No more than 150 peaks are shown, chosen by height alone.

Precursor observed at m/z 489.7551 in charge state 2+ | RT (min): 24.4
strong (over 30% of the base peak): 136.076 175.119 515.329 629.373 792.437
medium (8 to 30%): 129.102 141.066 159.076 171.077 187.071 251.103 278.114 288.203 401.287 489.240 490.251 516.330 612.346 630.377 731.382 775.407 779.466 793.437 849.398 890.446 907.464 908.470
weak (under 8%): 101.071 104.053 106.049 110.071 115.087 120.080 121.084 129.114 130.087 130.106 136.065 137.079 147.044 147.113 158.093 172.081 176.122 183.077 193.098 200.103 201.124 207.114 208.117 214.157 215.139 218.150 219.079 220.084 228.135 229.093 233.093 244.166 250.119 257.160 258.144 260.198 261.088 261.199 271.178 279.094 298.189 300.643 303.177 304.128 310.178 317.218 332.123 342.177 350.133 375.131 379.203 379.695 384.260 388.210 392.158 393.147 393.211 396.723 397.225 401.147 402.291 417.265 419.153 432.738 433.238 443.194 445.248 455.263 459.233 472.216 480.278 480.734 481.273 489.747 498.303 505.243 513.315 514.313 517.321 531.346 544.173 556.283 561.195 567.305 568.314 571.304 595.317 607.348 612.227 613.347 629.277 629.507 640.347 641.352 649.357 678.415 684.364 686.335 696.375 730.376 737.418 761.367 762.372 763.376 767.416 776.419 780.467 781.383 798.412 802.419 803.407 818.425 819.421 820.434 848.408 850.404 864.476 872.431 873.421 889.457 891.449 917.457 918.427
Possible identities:
#1 ADYNNLLR, confident
Formula: C42H67N13O14
Theoretical neutral mass: 977.4930 Da
Precursor error: +2.7 ppm
Bond coverage: 7 of 7
Organism: Cellulophaga lytica
Observed mass: 977.496 Da
Stretches of unproven order: none
Annotation: immonium R (129.114), immonium Y (136.076), immonium Y 13C (137.079), y1-NH3 (158.093), a2 (159.076), y1 (175.119), y1 13C (176.122), b2 (187.071), NL internal (228.135), NN internal (229.093), YN-CO internal (250.119), y2-NH3 (271.178), YN internal (278.114), y2 (288.203), b3-H2O (332.123), NNL internal (342.177), b3 (350.133), y3-NH3 (384.260), y6-NH3²⁺ (388.210), YNN internal (392.158), y6²⁺ (396.723), y6²⁺ 13C (397.225), y3 (401.287), y3 13C (402.291), NNLL internal (455.263), y4-NH3 (498.303), YNNL internal (505.243), y4 (515.329), y4 13C (516.330), b5-NH3 (561.195), y5-NH3 (612.346), y5-NH3 13C (613.347), y5 (629.373), y5 13C (630.377), y6-NH3 (775.407), y6 (792.437), y6 13C (793.437), y7-H2O (889.457), y7 (907.464), y7 13C (908.470)

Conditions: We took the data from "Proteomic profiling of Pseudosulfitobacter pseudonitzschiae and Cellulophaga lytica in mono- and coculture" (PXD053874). Species in the dataset: Cellulophaga lytica and Pseudosulfitobacter pseudonitzschiae. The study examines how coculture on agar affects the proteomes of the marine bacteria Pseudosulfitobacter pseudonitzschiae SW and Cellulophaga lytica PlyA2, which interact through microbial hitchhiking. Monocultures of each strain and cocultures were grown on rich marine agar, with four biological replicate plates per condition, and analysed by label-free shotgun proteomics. Cleavage enzyme: trypsin. These are HCD spectra acquired on Orbitrap Exploris 480.